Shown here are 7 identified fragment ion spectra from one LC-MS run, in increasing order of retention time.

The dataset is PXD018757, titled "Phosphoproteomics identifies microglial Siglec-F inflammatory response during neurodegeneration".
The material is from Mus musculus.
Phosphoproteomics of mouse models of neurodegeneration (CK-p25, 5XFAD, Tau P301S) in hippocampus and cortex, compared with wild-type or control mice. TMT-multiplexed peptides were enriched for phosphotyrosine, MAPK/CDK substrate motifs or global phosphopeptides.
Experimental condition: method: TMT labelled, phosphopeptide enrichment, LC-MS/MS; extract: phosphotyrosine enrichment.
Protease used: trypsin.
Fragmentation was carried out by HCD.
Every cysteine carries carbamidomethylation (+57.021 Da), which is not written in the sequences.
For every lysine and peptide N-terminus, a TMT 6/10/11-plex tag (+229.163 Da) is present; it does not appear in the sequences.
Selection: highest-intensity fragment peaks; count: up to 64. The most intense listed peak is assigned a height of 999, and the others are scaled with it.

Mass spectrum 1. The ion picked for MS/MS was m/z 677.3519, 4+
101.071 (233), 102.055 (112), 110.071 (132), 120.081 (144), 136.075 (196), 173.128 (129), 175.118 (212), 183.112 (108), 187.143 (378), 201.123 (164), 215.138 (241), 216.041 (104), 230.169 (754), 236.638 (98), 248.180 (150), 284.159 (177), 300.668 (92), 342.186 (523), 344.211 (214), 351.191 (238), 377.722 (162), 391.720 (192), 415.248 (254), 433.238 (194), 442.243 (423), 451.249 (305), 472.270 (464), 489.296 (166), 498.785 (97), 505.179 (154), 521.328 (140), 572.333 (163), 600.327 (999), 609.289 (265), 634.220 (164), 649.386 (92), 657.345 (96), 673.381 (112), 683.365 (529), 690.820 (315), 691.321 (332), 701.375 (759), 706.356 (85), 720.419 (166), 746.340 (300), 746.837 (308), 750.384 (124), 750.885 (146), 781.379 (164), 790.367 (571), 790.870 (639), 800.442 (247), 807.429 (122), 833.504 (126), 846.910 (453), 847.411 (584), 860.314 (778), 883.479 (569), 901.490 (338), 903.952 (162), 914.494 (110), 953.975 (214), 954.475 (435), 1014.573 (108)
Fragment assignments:
175.118,y(1) +R
505.179,y(3) +Y(ph)S
634.220,y(4) +E
860.314,y(6) +PE
609.289,y(7)^2+ +K
690.820,y(8)^2+ +Y
790.367,y(10)^2+ +AQ
846.910,y(11)^2+ +I
953.975,y(13)^2+ +TI
344.211,b(1) +N
415.248,b(2) +A
472.270,b(3) +G
600.327,b(4) +Q
701.375,b(5) +T
800.442,b(6) +V
901.490,b(7) +T
1014.573,b(8) +I
746.340,y(9)-NH3^2+
683.365,b(5)-H2O
883.479,b(7)-H2O
572.333,a(4)
673.381,a(5)
173.128,int(TV-CO)
183.112,int(TV-H2O)
187.143,int(TI-CO)
201.123,int(TV)
215.138,int(TI)
521.328,int(YK)
649.386,int(QYK)
720.419,int(AQYK)
101.071,immonium Q
102.055,immonium E
136.075,immonium Y
216.041,immonium Y(ph)
230.169,tag ion
691.321,y(8)^2+ 13C
746.837,y(9)-NH3^2+ 13C
790.870,y(10)^2+ 13C
847.411,y(11)^2+ 13C
954.475,y(13)^2+ 13C
Hits:
1. NAGQTVTIIAQYKPEEY(ph)SR (confident, 99%)
Monoisotopic mass: 2705.3831 Da
Precursor mass error: -1.7 ppm
Bond coverage: 15 of 18

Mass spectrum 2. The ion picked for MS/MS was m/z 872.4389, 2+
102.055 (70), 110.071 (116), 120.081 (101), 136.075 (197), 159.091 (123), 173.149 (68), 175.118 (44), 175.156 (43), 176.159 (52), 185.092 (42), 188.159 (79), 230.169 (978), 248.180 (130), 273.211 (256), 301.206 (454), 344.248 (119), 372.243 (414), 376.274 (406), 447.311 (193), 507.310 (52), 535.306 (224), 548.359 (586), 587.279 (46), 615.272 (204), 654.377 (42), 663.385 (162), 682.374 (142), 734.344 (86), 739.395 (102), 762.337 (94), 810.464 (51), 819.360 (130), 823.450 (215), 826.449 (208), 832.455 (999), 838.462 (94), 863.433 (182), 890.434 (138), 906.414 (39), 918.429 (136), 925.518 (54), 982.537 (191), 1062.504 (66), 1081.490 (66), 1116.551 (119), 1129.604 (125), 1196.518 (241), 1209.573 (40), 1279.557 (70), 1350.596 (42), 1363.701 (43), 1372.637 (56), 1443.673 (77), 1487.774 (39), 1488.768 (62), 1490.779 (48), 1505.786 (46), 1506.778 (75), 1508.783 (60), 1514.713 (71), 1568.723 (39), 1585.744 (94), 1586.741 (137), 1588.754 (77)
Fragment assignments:
376.274,y(1) +K
447.311,y(2) +A
548.359,y(3) +T
663.385,y(4) +D
826.449,y(5) +Y
925.518,y(6) +V
982.537,y(7) +G
1129.604,y(8) +F
1372.637,y(9) +Y(ph)
1443.673,y(10) +A
301.206,b(1) +A
372.243,b(2) +A
615.272,b(3) +Y(ph)
762.337,b(4) +F
819.360,b(5) +G
918.429,b(6) +V
1081.490,b(7) +Y
1196.518,b(8) +D
1279.557,b(9)-H2O
1350.596,b(10)-H2O
273.211,a(1)
344.248,a(2)
587.279,a(3)
734.344,a(4)
890.434,a(6)
823.450,p-H3PO4^2+
863.433,p-H2O^2+
120.081,immonium F
136.075,immonium Y
230.169,tag ion
Hits:
1. AAY(ph)FGVYDTAK (confident, 98%)
Monoisotopic mass: 1742.8686 Da
Precursor mass error: -3.1 ppm
Bond coverage: 10 of 10

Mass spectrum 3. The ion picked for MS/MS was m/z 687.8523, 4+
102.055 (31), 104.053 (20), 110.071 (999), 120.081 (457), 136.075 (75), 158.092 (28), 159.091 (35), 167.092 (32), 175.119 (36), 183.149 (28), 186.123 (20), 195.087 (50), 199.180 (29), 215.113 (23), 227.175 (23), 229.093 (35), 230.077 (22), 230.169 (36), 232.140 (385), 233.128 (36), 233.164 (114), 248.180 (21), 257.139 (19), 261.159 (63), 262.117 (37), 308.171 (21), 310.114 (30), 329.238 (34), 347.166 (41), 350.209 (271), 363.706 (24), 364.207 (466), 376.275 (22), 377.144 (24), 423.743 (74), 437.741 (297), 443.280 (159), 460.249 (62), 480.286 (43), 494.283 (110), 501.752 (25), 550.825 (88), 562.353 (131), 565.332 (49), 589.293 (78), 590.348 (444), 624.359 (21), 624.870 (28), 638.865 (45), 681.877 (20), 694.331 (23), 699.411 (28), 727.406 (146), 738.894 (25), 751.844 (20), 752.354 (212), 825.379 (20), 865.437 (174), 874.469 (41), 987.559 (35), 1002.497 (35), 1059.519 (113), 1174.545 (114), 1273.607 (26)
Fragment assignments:
175.119,y(1) +R
232.140,y(2) +G
347.166,y(3) +D
460.249,y(4) +L
589.293,y(5) +E
752.354,y(6) +Y
865.437,y(7) +L
1002.497,y(8) +H
501.752,y(8)^2+
1059.519,y(9) +G
1174.545,y(10) +D
1273.607,y(11) +V
694.331,y(12)^2+ +N
329.238,b(1) +V
443.280,b(2) +N
590.348,b(3) +F
727.406,b(4) +H
364.207,b(4)^2+
874.469,b(5) +F
437.741,b(5)^2+
987.559,b(6) +I
494.283,b(6)^2+
550.825,b(7)^2+ +L
624.359,b(8)^2+ +F
158.092,y(1)-NH3
215.113,y(2)-NH3
562.353,a(3)
699.411,a(4)
167.092,int(GH-CO)
195.087,int(GH)
199.180,int(IL-CO)
227.175,int(IL)
229.093,int(NN)
233.164,int(FI-CO)
261.159,int(FI)
262.117,int(NF)
308.171,int(GHL)
310.114,int(DGH)
102.055,immonium E
110.071,immonium H
120.081,immonium F
136.075,immonium Y
230.169,tag ion
Hits:
1. VNFHFILFNNVDGHLYELDGR (fairly confident, 90%)
Monoisotopic mass: 2747.4023 Da
Precursor mass error: -8.1 ppm
Bond coverage: 20 of 20

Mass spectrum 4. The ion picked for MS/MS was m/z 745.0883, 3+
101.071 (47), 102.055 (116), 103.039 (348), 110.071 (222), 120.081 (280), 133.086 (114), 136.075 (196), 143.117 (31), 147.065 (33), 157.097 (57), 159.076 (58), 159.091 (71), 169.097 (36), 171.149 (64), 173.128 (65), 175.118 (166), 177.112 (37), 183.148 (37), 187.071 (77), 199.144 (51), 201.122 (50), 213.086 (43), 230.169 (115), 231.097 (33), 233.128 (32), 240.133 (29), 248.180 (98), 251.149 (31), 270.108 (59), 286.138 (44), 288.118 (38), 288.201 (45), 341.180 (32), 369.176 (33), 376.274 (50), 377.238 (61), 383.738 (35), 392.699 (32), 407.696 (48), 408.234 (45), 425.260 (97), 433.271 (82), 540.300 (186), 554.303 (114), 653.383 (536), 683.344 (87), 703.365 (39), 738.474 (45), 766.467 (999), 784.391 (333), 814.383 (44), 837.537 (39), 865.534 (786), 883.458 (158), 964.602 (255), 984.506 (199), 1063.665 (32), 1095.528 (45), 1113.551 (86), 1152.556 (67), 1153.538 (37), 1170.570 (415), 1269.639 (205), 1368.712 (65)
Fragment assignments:
175.118,y(1) +R
288.201,y(2) +L
425.260,y(3) +H
554.303,y(4) +E
683.344,y(5) +E
784.391,y(6) +T
392.699,y(6)^2+
883.458,y(7) +V
984.506,y(8) +T
1113.551,y(9) +E
1170.570,y(10) +G
1269.639,y(11) +V
1368.712,y(12) +V
377.238,b(1) +F
540.300,b(2) +Y
653.383,b(3) +L
766.467,b(4) +L
865.534,b(5) +V
964.602,b(6) +V
1063.665,b(7) +V
408.234,y(3)-NH3
1095.528,y(9)-H2O
1152.556,y(10)-H2O
1153.538,y(10)-NH3
738.474,a(4)
837.537,a(5)
157.097,int(VG)
159.076,int(GE-CO)
171.149,int(VV-CO)
173.128,int(TV-CO)
187.071,int(GE)
199.144,int(VV)
201.122,int(TV)
213.086,int(ET-H2O)
231.097,int(ET)
251.149,int(HL)
270.108,int(GET-H2O)
286.138,int(VGE)
288.118,int(GET)
102.055,immonium E
110.071,immonium H
120.081,immonium F
136.075,immonium Y
230.169,tag ion
Hits:
1. FYLLVVVGETVTEEHLR (fairly confident, 90%)
Monoisotopic mass: 2232.2357 Da
Precursor mass error: +3.3 ppm
Bond coverage: 16 of 16

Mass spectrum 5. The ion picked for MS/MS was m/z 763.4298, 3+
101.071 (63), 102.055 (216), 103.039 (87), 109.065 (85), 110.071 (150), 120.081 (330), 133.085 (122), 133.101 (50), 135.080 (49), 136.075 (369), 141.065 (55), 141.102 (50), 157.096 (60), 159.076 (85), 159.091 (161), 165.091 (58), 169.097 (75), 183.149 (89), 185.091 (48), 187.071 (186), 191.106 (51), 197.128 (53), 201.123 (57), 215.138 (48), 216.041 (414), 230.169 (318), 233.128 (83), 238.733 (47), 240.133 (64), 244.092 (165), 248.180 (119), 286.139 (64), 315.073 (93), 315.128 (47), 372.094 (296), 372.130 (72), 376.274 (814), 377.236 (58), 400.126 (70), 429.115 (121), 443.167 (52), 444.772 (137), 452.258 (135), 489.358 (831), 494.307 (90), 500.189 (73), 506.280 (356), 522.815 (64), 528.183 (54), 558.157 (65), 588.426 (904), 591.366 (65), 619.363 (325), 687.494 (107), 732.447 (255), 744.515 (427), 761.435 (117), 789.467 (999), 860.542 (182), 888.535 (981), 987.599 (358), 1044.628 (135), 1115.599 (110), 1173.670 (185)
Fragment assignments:
376.274,y(1) +K
489.358,y(2) +L
588.426,y(3) +V
687.494,y(4) +V
744.515,y(5) +G
1115.599,y(8) +GAY(ph)
377.236,b(1) +F
506.280,b(2) +E
619.363,b(3) +I
732.447,b(4) +L
789.467,b(5) +G
888.535,b(6) +V
987.599,b(7) +V
1044.628,b(8) +G
1173.670,b(9) +E
591.366,a(3)
860.542,a(6)
157.096,int(GV)
159.076,int(GE-CO)
187.071,int(GE)
244.092,int(GEG)
286.139,int(VGE)
315.073,int(AY(ph))
315.128,int(GEGA)
372.094,int(GAY(ph))
400.126,int(Y(ph)GV)
429.115,int(GAY(ph)G)
102.055,immonium E
120.081,immonium F
136.075,immonium Y
216.041,immonium Y(ph)
230.169,tag ion
Hits:
1. FEILGVVGEGAY(ph)GVVLK (confident, 99%)
Monoisotopic mass: 2287.2635 Da
Precursor mass error: +1.8 ppm
Bond coverage: 14 of 16

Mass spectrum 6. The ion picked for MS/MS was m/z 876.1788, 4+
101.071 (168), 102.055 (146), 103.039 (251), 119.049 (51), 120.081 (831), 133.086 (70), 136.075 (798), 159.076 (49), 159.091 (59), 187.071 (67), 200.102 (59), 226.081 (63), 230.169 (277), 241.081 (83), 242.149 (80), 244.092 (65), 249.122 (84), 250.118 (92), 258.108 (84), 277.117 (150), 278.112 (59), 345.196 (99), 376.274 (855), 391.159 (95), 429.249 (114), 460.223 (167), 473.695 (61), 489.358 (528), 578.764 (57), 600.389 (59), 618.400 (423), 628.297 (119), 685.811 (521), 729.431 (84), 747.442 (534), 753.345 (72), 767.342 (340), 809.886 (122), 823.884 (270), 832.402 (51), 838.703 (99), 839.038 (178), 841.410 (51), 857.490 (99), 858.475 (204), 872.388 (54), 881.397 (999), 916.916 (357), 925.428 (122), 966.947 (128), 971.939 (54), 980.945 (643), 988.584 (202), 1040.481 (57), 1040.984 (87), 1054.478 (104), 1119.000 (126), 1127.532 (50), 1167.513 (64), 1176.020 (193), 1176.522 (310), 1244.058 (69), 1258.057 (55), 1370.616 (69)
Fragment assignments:
376.274,y(1) +K
489.358,y(2) +L
618.400,y(3) +E
747.442,y(4) +E
988.584,y(6) +LQ
345.196,b(1) +D
460.223,b(2) +D
473.695,b(5)^2+ +SY(ph)R
578.764,b(7)^2+ +PI
628.297,b(8)^2+ +V
1370.616,b(9) +D
685.811,b(9)^2+
767.342,b(10)^2+ +Y
823.884,b(11)^2+ +I
881.397,b(12)^2+ +D
916.916,b(13)^2+ +A
980.945,b(14)^2+ +Q
1054.478,b(15)^2+ +F
1119.000,b(16)^2+ +E
1176.020,b(17)^2+ +N
600.389,y(3)-H2O
729.431,y(4)-H2O
857.490,y(5)-H2O
858.475,y(5)-NH3
429.249,y(5)-H2O^2+
872.388,b(12)-H2O^2+
971.939,b(14)-H2O^2+
1167.513,b(17)-NH3^2+
159.076,int(DA-CO)
187.071,int(DA)
200.102,int(AQ)
226.081,int(EN-H2O)
242.149,int(LQ)
244.092,int(EN)
249.122,int(FE-CO)
250.118,int(NY-CO)
258.108,int(QE)
277.117,int(FE)
278.112,int(NY)
391.159,int(FEN)
101.071,immonium Q
102.055,immonium E
120.081,immonium F
136.075,immonium Y
230.169,tag ion
1176.522,b(17)^2+ 13C
Hits:
1. DDSY(ph)RPIVDYIDAQFENYLQEELK (confident, 99%)
Monoisotopic mass: 3500.6794 Da
Precursor mass error: +1.9 ppm
Bond coverage: 19 of 23

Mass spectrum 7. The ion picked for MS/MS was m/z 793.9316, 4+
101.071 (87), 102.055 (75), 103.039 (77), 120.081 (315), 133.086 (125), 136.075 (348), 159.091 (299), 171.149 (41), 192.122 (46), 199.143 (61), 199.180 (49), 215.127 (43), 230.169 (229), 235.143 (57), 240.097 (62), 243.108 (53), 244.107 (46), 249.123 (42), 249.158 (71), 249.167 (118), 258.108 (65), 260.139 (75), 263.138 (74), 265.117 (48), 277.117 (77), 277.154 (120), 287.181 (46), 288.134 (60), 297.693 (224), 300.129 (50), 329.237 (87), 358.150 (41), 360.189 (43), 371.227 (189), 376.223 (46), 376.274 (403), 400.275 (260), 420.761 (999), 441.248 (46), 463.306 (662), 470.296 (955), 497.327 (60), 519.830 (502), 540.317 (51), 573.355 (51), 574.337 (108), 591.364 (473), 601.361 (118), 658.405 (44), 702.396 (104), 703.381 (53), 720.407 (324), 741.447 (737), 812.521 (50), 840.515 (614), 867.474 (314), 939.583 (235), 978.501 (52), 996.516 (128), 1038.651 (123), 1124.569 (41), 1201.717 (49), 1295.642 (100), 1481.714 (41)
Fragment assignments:
376.274,y(1) +K
463.306,y(2) +S
591.364,y(3) +Q
720.407,y(4) +E
867.474,y(5) +F
996.516,y(6) +E
1124.569,y(7) +Q
1295.642,y(9) +GN
1481.714,y(10) +W
329.237,b(1) +V
400.275,b(2) +A
497.327,b(3) +P
741.447,b(5) +PF
840.515,b(6) +V
939.583,b(7) +V
1038.651,b(8) +V
1201.717,b(9) +Y
573.355,y(3)-H2O
574.337,y(3)-NH3
287.181,y(3)-H2O^2+
702.396,y(4)-H2O
703.381,y(4)-NH3
978.501,y(6)-H2O
812.521,a(6)
171.149,int(VV-CO)
199.143,int(VV)
235.143,int(VY-CO)
240.097,int(QE-H2O)
243.108,int(NQ)
244.107,int(WG)
249.123,int(EF-CO)
249.158,int(YL-CO)
258.108,int(QE)
260.139,int(TW-CO)
263.138,int(VY)
265.117,int(YT)
277.117,int(EF)
277.154,int(YL)
288.134,int(TW)
300.129,int(GNQ)
358.150,int(WGN)
376.223,int(VYL)
441.248,int(PPFV)
540.317,int(PPFVV)
101.071,immonium Q
102.055,immonium E
120.081,immonium F
136.075,immonium Y
159.091,immonium W
230.169,tag ion
Hits:
1. VAPPFVVVYLIYTWGNQEFEQSK (confident, 99%)
Monoisotopic mass: 3171.7051 Da
Precursor mass error: -2.4 ppm
Bond coverage: 17 of 22